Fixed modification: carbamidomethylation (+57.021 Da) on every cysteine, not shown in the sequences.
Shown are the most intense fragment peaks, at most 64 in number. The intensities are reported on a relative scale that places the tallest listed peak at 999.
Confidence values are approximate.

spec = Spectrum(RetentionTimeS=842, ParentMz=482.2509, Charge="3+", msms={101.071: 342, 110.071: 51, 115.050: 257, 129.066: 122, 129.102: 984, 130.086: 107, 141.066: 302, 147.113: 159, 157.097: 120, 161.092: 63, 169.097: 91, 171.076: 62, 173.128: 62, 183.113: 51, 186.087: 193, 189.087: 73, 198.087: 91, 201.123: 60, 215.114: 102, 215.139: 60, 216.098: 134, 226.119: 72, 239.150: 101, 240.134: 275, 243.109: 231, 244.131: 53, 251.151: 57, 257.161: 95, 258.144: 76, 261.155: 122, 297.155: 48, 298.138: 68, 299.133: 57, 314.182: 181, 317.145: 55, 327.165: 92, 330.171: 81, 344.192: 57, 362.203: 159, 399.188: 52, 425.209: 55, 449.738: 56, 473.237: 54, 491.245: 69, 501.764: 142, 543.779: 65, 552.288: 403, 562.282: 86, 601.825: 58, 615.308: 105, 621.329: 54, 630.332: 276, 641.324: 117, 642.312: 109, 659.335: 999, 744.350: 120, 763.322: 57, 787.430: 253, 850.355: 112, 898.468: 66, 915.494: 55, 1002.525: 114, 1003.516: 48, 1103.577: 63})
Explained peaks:
m/z 147.113: y(1)
m/z 261.155: y(2)
m/z 362.203: y(3)
m/z 491.245: y(4)
m/z 562.282: y(5)
m/z 659.335: y(6)
m/z 330.171: y(6)++
m/z 787.430: y(7)
m/z 915.494: y(8)
m/z 1002.525: y(9)
m/z 501.764: y(9)++
m/z 1103.577: y(10)
m/z 552.288: y(10)++
m/z 601.825: y(11)++
m/z 630.332: y(12)++
m/z 115.050: b(2)
m/z 186.087: b(3)
m/z 243.109: b(4)
m/z 129.102: y(1)-H2O
m/z 130.086: y(1)-NH3
m/z 244.131: y(2)-NH3
m/z 344.192: y(3)-H2O
m/z 473.237: y(4)-H2O
m/z 641.324: y(6)-H2O
m/z 642.312: y(6)-NH3
m/z 898.468: y(8)-NH3
m/z 449.738: y(8)-NH3++
m/z 543.779: y(10)-NH3++
m/z 621.329: y(12)-H2O++
m/z 425.209: b(6)-H2O
m/z 215.114: a(4)
m/z 129.066: int. GA
m/z 157.097: int. GV
m/z 161.092: int. TS-CO
m/z 169.097: int. PA
m/z 171.076: int. TS-H2O
m/z 173.128: int. VT-CO
m/z 183.113: int. VT-H2O
m/z 189.087: int. TS
m/z 198.087: int. SQ-H2O
m/z 201.123: int. VT
m/z 216.098: int. SQ
m/z 240.134: int. GVT-H2O
m/z 257.161: int. QK
m/z 258.144: int. GVT
m/z 298.138: int. PAE
m/z 299.133: int. TSQ-H2O
m/z 317.145: int. TSQ
m/z 399.188: int. PAET
m/z 101.071: imm. Q
Putative peptide: GGAGVTSQKPAETNK
Assignment confidence: 0.99
Modifications: none; Elemental formula: C59H101N19O23; Error: -0.6 ppm; Matched intensity: 84%; Bond coverage: 13 of 14; Taxon: Bacillus amyloliquefaciens; Neutral mass: 1443.731 Da; Order not fixed by the main ion series: none

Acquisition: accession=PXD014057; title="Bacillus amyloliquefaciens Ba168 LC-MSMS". The sample comes from Bacillus amyloliquefaciens. Shotgun proteomic profiling of the secreted proteins of the biocontrol strain Bacillus amyloliquefaciens Ba168 to identify antimicrobial proteins active against apple blue mold (Penicillium expansum). A single culture supernatant protein sample was analysed; no comparative groups. Experimental condition: strain: Ba168 (CGMCC 6462); material: culture supernatant proteins; medium: inorganic nitrogen medium (glucose, ammonium sulfate); time: 72 h; extract: ammonium sulfate precipitate, tryptic digest. The proteins underwent trypsin digestion. Instrument used: Q Exactive.